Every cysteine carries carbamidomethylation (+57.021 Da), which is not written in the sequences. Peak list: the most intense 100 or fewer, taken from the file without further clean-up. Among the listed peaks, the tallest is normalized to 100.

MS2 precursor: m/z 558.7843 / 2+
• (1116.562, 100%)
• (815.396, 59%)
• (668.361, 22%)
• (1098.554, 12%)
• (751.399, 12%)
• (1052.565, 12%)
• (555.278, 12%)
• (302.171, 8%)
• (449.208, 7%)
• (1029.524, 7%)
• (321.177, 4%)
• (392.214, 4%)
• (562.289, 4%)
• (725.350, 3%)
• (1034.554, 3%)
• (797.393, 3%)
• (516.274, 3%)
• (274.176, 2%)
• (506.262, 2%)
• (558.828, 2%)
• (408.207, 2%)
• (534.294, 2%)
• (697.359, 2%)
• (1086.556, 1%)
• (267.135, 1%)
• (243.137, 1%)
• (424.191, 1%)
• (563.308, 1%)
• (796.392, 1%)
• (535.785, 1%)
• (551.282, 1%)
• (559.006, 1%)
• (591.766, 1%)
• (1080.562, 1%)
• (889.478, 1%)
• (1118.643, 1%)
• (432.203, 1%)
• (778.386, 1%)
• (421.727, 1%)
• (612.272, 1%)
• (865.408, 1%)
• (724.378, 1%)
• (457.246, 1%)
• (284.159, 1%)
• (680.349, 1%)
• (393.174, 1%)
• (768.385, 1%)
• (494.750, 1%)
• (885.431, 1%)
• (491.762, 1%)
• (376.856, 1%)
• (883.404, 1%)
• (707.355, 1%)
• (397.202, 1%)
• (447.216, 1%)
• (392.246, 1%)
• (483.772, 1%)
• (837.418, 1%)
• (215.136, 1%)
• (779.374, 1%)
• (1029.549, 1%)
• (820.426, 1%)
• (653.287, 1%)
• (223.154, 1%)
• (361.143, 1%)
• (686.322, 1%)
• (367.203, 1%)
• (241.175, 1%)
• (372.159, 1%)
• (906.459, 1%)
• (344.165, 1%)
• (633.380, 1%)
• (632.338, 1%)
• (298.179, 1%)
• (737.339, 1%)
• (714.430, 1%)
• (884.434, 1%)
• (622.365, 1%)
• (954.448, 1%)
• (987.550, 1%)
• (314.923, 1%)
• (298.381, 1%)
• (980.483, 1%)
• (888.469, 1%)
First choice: SK(hib)M(ox)IYASSK (probable)
Mods: hydroxyisobutyrylation on K2 and oxidation on M3
Theoretical neutral mass: 1115.5533 Da
Error: +0.7 ppm
Share of listed intensity explained: 79%
Bonds covered: 6 of 8
Fragment assignments:
ion	m/z
a2	274.176
b2-H2O	284.159
b2	302.171
y3	321.177
y4	392.214
y7²⁺	408.207
internal-M(ox)IY	424.191
b3	449.208
y8-H2O²⁺	506.262
a4	534.294
y5	555.278
b4	562.289
y6	668.361
a5	697.359
b5	725.350
y7-CH4SO	751.399
b6-H2O	778.386
b6	796.392
y7-H2O	797.393
y7	815.396
b7-H2O	865.408
b8-CH4SO	906.459
y8	1029.524
parent	1116.562

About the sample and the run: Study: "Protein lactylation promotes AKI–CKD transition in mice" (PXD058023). Sample source (organism): Mus musculus. Sample details: material: kidney. Enzymatic digestion was performed using trypsin. The spectra were recorded on timsTOF Pro. Where isotope peaks gave a fragment's charge, it was converted to its singly charged m/z.